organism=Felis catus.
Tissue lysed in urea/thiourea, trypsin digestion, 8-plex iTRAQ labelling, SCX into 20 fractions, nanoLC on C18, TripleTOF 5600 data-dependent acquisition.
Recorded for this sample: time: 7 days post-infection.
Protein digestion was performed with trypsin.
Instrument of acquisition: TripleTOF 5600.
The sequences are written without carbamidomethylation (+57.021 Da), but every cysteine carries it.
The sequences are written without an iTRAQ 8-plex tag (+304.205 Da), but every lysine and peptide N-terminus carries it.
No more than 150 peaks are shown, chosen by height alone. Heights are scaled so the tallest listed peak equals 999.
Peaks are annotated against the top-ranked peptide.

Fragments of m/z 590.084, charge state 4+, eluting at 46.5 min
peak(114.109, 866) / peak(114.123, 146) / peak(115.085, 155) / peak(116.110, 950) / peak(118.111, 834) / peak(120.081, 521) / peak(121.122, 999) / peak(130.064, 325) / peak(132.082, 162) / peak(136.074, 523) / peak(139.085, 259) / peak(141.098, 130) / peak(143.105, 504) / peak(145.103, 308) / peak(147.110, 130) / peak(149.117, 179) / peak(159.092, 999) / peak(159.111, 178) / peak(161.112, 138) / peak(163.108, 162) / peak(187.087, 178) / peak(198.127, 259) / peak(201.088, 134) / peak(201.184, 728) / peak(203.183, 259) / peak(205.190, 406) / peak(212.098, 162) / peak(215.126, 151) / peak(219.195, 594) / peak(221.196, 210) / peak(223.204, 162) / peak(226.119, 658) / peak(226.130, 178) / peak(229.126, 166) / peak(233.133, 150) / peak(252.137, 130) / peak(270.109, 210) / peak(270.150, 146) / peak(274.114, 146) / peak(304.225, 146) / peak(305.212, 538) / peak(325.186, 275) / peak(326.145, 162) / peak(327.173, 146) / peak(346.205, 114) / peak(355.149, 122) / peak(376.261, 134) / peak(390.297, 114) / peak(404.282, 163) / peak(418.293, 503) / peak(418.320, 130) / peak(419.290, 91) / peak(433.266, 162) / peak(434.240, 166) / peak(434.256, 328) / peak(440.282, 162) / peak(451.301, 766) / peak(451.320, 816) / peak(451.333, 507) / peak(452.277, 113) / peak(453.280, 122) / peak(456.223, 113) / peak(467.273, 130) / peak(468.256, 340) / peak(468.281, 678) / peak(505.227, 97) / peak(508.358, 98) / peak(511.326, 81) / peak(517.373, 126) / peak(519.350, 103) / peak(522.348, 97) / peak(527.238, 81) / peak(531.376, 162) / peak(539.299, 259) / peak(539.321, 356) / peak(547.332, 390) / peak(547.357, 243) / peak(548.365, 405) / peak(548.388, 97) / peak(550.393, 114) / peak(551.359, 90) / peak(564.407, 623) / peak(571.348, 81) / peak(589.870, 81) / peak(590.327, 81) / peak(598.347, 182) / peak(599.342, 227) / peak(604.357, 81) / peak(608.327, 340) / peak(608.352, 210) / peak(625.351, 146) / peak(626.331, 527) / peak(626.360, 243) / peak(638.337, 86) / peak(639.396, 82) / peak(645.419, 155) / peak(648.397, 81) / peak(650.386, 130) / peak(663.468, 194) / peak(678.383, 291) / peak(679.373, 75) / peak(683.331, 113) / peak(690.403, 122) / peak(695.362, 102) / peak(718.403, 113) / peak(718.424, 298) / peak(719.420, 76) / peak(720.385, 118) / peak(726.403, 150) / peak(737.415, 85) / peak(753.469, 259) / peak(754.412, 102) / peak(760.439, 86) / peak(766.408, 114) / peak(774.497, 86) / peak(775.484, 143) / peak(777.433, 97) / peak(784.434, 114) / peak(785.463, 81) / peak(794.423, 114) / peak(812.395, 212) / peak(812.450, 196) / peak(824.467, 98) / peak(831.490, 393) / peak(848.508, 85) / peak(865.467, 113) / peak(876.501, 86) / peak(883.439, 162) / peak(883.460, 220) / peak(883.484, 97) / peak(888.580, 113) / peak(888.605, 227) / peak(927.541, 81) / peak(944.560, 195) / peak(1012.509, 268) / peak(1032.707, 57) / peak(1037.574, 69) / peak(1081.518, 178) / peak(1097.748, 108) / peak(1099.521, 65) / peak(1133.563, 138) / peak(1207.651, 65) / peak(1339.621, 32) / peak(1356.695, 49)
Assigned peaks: 451.320 is y1, 564.407 is y2, 663.468 is y3, 888.580 is y5, 468.281 is b1, 539.321 is b2, 883.460 is b5, 1012.509 is b6, 1099.521 is b7, 1356.695 is b10, 774.497 is y4-NH3, 608.327 is b3-H2O, 794.423 is b4-H2O, 865.467 is b5-H2O, 1081.518 is b7-H2O, 440.282 is a1, 511.326 is a2, 598.347 is a3, 325.186 is int(PQV), 136.074 is Imm-Y, 159.092 is Imm-W, 305.212 is intact tag, 114.109 is reporter ion, 114.123 is reporter ion, 116.110 is reporter ion, 118.111 is reporter ion, 121.122 is reporter ion
Assignment: YASWAESVTGLPQVIK
ID confidence: 99%
Other contenders: -
Modified residues: only the fixed ones
Intensity explained: 33%
Backbone bonds with an ion: 10 of 15
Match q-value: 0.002
Source protein: Complement component C7 (C7, A0ABI7YWA4)
Position in protein: 424-439
Organism: Felis catus
Stretches of unproven order: S3-A5, V8-G10, P12-Q13